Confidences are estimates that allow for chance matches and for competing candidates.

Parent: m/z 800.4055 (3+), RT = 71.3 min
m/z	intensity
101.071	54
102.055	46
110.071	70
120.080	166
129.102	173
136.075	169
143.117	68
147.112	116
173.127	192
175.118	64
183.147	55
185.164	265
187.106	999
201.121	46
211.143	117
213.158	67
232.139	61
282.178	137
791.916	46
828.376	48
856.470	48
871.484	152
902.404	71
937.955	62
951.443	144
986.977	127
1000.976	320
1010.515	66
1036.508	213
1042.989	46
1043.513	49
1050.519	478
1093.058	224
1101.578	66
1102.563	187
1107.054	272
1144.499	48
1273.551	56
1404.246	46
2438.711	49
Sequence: [+57.0215]-AAGLRSESEGEEPERFVVVLPA
Confidence in the match: less likely, 10%
Competing matches: AAGLRSESE[+57.0215]GEEPERFVVVLPA - less likely, 5%; AAGLRSESEGE[+57.0215]EPERFVVVLPA - less likely, 5%; AAGLRSE[+57.0215]SEGEEPERFVVVLPA - less likely, 5%
Peak identities for the first candidate:
- 101.071: a1
- 102.055: imm. E
- 120.080: imm. F
- 183.147: int LP-CO
- 185.164: int VL-CO
- 187.106: y2
- 211.143: int LP
- 213.158: int VL
- 282.178: y3-H2O
- 828.376: b15^2
- 951.443: b17^2
- 1000.976: b18^2
- 1050.519: b19^2
- 1107.054: b20^2
- 1273.551: b12

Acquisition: Species: Streptomyces coelicolor A3(2). The study tests whether the antibiotic-responsive transcription factor WblC (WhiB7) changes the protein composition of ribosomes during tetracycline stress in Streptomyces coelicolor. 70S ribosome fractions from untreated wild type, tetracycline-treated wild type and tetracycline-treated ΔwblC cells were compared by label-free quantitative proteomics. Experimental condition: strain: A3(2); material: 70S ribosome fraction; genotype: wild type; treatment: untreated. Cleaved with trypsin. For these measurements the instrument was Q Exactive and fragmentation was done by HCD.